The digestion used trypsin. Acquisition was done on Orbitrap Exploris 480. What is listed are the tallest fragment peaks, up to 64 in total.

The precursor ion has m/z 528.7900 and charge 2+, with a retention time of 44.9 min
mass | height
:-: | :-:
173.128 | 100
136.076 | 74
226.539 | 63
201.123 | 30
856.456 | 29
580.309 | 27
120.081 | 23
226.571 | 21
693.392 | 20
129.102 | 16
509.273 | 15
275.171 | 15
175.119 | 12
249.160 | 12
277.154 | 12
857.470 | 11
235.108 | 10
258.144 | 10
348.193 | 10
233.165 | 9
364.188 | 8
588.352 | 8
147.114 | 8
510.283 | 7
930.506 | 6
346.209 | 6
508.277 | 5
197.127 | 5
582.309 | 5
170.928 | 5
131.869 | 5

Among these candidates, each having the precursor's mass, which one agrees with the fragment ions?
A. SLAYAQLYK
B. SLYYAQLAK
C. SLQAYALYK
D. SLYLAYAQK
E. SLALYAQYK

The peptide is SLYLAYAQK (D). Matched fragment ions of the b and y series: 3 for A, 5 for B, 3 for C, 9 for D and 4 for E.

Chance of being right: 0.99
Ions assigned:
ion	m/z
y1-H2O	129.10
imm Y	136.08
y1	147.11
a2	173.13
b2	201.12
internal AY	235.11
internal LY-CO	249.16
y2-NH3	258.14
y2	275.17
internal LY	277.15
y3	346.21
internal YLA	348.19
b3	364.19
y4	509.27
y5	580.31
y6	693.39
y7	856.46